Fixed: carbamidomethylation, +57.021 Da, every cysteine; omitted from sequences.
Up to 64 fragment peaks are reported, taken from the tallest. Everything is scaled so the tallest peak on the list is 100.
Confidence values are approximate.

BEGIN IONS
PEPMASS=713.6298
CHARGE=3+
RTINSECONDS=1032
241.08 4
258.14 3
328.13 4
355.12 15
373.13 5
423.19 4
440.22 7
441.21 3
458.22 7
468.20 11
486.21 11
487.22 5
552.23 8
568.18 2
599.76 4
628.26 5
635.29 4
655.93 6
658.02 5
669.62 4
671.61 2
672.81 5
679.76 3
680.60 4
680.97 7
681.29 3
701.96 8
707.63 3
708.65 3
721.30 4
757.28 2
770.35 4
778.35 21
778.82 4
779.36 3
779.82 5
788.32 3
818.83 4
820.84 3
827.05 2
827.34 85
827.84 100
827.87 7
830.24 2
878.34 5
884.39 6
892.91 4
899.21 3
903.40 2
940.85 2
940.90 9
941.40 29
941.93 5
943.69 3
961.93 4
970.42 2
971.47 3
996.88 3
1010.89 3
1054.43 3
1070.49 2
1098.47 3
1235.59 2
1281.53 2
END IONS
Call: EENLPDENEEQKQS(ph)NQK [99%]
Mods: phosphorylation on S14
Mass error: -5.9 ppm
Backbone bonds with an ion: 8 of 16
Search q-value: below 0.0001
From protein: Golgi integral membrane protein 4 (GOLIM4, O00461)
Protein positions: 570-586
Organism: Homo sapiens
Precursor neutral mass: 2137.868 Da
Order not fixed by the main ion series: E9-Q16
Assigned peaks: 241.08 b(2)-H2O, 258.14 y(2)-NH3, 355.12 b(3)-H2O, 373.13 b(3), 440.22 NLPD internal, 468.20 b(4)-H2O, 486.21 b(4), 599.76 y(9)^2, 680.97 prec-H3PO4^3, 707.63 prec-H2O^3, 721.30 y(11)^2, 778.35 y(13)-H3PO4^2, 778.82 y(12)^2, 818.83 y(13)-NH3^2, 827.34 b(7), 940.90 y(15)^2, 941.40 b(8), 996.88 b(16)^2

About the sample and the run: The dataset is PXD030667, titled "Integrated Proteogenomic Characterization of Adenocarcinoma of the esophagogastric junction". The sample was sourced from Homo sapiens. Proteins were subjected to digestion with trypsin. The spectra were recorded on autoflex.